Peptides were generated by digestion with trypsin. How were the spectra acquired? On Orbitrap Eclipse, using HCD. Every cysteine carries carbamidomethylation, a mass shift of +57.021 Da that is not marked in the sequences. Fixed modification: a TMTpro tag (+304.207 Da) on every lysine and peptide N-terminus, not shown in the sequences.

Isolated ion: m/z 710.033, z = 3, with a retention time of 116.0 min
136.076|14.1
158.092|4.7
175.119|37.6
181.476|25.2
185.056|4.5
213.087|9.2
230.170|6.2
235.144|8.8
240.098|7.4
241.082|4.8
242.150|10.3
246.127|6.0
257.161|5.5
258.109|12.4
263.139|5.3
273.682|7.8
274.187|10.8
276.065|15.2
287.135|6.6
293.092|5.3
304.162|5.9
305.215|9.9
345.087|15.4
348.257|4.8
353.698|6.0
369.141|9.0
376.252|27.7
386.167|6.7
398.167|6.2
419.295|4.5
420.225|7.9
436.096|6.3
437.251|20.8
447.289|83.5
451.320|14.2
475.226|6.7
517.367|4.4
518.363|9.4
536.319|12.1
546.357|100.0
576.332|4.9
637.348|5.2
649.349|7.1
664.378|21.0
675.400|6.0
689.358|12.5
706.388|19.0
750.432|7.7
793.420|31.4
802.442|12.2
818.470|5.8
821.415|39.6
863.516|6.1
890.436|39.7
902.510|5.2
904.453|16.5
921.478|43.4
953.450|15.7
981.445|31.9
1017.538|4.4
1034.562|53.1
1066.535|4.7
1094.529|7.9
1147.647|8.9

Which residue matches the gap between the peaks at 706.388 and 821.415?
The spacing of 115.027 matches aspartate (D), whose residue mass is 115.027.

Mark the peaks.
175.119 = y1 +R; 274.187 = y2 +V; 437.251 = y3 +Y; 536.319 = y4 +V; 664.378 = y5 +Q; 793.420 = y6 +E; 921.478 = y7 +Q; 1034.562 = y8 +L; 1147.647 = y9 +I; 376.252 = b1 +A; 447.289 = b2 +A; 546.357 = b3 +V; 706.388 = b4 +C; 821.415 = b5 +D; 981.445 = b6 +C; 1094.529 = b7 +I; 158.092 = y1-NH3; 257.161 = y2-NH3; 420.225 = y3-NH3; 904.453 = y7-NH3; 1017.538 = y8-NH3; 348.257 = a1; 419.295 = a2; 518.363 = a3; 953.450 = a6; 1066.535 = a7; 235.144 = int VY-CO; 240.098 = int QE-H2O; 242.150 = int LQ; 258.109 = int QE; 263.139 = int VY; 276.065 = int CD; 386.167 = int QEQ; 436.096 = int CDC; 136.076 = imm. Y; 305.215 = cleaved tag

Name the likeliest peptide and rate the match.
1. AAVCDCILQEQVYVR (99%)

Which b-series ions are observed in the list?
b1, b2, b3, b4, b5, b6 and b7.